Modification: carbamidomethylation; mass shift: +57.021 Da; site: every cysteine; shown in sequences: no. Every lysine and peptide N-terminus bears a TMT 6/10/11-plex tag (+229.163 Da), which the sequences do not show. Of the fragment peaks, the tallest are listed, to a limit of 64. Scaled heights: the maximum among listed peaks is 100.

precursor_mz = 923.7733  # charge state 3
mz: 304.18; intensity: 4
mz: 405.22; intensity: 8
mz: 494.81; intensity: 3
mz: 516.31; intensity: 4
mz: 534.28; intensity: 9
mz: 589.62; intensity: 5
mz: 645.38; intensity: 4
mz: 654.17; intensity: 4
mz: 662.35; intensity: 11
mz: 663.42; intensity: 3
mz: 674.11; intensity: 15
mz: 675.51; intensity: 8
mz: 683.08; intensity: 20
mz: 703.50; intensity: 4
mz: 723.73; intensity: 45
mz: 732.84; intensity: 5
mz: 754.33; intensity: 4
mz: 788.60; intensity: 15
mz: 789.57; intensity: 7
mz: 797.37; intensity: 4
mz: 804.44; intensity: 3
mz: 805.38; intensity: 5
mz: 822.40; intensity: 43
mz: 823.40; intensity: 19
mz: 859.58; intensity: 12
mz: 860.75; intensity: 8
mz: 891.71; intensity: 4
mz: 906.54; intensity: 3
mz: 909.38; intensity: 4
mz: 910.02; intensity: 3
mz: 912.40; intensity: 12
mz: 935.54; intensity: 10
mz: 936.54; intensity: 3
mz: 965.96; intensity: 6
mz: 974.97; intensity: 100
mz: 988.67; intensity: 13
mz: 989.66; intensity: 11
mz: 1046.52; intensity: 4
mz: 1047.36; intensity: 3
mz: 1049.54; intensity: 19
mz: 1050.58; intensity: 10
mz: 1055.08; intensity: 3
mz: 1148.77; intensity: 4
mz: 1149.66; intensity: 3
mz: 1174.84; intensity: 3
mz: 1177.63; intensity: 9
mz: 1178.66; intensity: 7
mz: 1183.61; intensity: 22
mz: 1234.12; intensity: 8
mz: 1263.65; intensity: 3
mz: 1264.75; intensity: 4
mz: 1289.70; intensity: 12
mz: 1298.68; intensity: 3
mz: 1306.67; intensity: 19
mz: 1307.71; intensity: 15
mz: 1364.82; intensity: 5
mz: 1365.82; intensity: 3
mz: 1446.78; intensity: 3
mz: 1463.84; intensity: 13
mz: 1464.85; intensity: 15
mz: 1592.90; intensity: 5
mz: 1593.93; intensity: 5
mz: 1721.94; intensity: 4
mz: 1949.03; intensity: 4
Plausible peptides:
1. VQAFLAECDTVEQNICQETER (99%)
Modifications: only the fixed ones
Monoisotopic mass: 2768.2948 Da
Bond coverage: 16 of 20
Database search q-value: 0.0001
Taxon: Homo sapiens
Order not shown by the fragments: V1-F4, E20-R21
What each peak is:
y2 304.18
y3 405.22
y4-H2O 516.31
y4 534.28
y10++ 654.17
y5 662.35
y5 iso1 663.42
b10-H2O++ 674.11
b4 675.51
b10++ 683.08
y11++ 703.50
b11-H2O++ 723.73
b5 788.60
b5 iso1 789.57
y6-H2O 804.44
y6-NH3 805.38
y6 822.40
y6 iso1 823.40
b6 859.58
b6 iso1 860.75
y14++ 891.71
y7 935.54
y7 iso1 936.54
b15++ 974.97
b7 988.67
y8 1049.54
y8 iso1 1050.58
b8 1148.77
b8 iso1 1149.66
y9 1177.63
y9 iso1 1178.66
b9 1263.65
y10 1306.67
y10 iso1 1307.71
b10 1364.82
b10 iso1 1365.82
b11-NH3 1446.78
b11 1463.84
b11 iso1 1464.85
b12 1592.90
b12 iso1 1593.93

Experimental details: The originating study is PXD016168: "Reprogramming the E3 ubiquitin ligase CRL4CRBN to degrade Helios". In terms of species, the sample is from Homo sapiens. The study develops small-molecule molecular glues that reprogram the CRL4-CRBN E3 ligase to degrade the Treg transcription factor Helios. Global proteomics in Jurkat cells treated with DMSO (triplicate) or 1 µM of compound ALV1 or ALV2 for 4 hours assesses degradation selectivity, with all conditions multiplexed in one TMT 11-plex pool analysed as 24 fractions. Recorded for this sample: run type: fraction series; strain: Jurkat; material: cells; health: T-cell acute lymphoblastic leukemia cell line; time: 4 hours; tmt channels: vehicle (DMSO) x3, ALV1 1 µM, ALV2 1 µM; fraction: 17. Protein digestion was performed with trypsin. For these measurements the instrument was Orbitrap Fusion Lumos and fragmentation was done by CID. Low-resolution MS/MS; allow 0.5 m/z on fragment masses.